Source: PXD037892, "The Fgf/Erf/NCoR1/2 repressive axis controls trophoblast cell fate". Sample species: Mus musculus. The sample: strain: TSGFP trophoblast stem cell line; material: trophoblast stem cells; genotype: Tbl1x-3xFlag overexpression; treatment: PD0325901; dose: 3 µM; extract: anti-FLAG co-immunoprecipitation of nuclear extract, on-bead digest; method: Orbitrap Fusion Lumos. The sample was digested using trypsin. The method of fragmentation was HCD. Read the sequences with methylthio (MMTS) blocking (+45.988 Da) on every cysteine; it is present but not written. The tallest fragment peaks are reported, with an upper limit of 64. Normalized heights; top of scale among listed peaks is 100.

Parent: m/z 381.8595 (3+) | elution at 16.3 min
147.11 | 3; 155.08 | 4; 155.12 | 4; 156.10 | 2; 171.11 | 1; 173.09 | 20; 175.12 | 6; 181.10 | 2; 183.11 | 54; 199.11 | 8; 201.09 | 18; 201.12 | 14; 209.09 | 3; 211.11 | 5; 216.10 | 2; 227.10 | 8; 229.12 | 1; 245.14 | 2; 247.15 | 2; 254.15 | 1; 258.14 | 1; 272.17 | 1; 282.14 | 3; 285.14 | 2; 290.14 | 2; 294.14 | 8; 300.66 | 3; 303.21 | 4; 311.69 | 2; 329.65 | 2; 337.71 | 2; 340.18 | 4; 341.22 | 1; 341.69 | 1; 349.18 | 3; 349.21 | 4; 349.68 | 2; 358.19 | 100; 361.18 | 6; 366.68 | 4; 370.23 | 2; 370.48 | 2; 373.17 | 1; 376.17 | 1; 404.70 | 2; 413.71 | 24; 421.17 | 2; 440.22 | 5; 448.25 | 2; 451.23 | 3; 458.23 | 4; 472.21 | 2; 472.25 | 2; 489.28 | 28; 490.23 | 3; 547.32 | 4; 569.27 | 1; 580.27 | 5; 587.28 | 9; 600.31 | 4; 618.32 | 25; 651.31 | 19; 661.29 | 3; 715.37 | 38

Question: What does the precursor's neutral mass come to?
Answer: It is 1142.557 Da, since (m/z − 1.00728) × 3 gives that value.

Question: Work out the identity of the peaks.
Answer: y1 147.11; int. VA 171.11; int. AE-CO 173.09; int. EP-CO 199.11; int. AE 201.09; a2 201.12; int. EP-H2O 209.09; b2-H2O 211.11; int. EP 227.10; b2 229.12; y4^2 245.14; b3-H2O 282.14; y5-H2O^2 300.66; y2 303.21; y6-H2O^2 349.18; y6-NH3^2 349.68; y6^2 358.19; y7-H2O^2 413.71; y8^2 458.23; int. EGER 472.21; y4-NH3 472.25; y4 489.28; b9-H2O^2 490.23; int. PEGER 569.27; y5-H2O 600.31; y5 618.32; y6 715.37

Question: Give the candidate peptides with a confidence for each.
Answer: EVAEPEGERK
Chance of being right: 99%

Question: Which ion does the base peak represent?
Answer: The peak at m/z 358.19 comes from y6^2, that is, the last 6 residues (PEGERK), charge 2+.

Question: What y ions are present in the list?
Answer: y1, y2, y4, y5, y6 and y8.

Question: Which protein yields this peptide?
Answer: SWI/SNF complex subunit SMARCC2 (Smarcc2, Q6PDG5), residues 837 to 846.

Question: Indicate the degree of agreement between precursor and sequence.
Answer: Theory gives m/z 381.8595; the error is then -0.1 ppm.